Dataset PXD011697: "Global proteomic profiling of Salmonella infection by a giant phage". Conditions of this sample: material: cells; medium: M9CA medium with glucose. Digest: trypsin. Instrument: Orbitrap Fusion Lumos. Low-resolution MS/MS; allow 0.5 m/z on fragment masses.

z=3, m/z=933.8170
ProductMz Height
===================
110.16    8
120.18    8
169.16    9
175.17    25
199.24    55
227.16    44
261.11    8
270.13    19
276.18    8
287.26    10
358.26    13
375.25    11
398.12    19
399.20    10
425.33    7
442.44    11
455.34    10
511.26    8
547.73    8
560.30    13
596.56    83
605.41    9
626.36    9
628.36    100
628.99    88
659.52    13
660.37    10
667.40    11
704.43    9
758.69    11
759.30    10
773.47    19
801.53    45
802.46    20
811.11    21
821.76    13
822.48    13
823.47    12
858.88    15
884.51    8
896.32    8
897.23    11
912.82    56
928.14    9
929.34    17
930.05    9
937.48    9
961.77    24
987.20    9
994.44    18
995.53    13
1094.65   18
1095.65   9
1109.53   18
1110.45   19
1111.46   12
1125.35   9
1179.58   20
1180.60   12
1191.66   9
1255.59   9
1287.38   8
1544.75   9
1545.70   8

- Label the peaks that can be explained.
  m/z 175.17: y(1) +R
m/z 442.44: y(4) +PVA
m/z 605.41: y(5) +Y
m/z 801.53: y(7) +PV
m/z 1255.59: y(11)
m/z 628.36: y(11)^2
m/z 897.23: y(15)^2
m/z 961.77: y(16)^2 +E
m/z 1287.38: y(21)^2
m/z 896.32: y(22)^3 +I
m/z 227.16: b(2) +II
m/z 358.26: b(3) +M
m/z 1544.75: b(12)
m/z 821.76: b(13)^2 +P
m/z 667.40: b(16)^3 +PLM[Oxidation]
m/z 1179.58: b(19)^2 +PVY
m/z 425.33: y(4)-NH3
m/z 199.24: a(2)
m/z 704.43: y(6) or b(11)^2
m/z 928.14: parent-H2O^3
m/z 110.16: immonium H
m/z 120.18: immonium F
m/z 802.46: y(7) iso1
m/z 1545.70: b(12) iso1

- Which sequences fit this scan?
  IIMEYLDERFPHPPLM[Oxidation]PVYPVAR
P(correct): 0.99

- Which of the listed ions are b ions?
  b2, b3, b12, b13, b16 and b19.

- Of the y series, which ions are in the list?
  y1, y4, y5, y7, y11, y15, y16, y21 and y22.